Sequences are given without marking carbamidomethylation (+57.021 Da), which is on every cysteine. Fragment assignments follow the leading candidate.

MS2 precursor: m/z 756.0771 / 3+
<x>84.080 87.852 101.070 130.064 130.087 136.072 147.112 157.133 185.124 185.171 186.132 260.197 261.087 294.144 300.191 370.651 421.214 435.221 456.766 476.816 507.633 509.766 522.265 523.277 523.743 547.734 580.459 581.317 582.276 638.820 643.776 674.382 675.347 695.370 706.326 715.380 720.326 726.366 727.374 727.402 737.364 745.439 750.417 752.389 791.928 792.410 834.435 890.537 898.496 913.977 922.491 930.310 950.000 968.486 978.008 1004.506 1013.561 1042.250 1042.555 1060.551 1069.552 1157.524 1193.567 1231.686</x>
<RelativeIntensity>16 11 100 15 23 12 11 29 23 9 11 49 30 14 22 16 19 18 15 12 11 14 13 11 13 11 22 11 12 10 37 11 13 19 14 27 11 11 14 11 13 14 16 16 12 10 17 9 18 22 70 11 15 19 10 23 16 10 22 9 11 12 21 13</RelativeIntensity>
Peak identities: -
Proposed sequence: no reliable match

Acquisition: The proteins had been digested by trypsin. Method used for fragmentation: CID.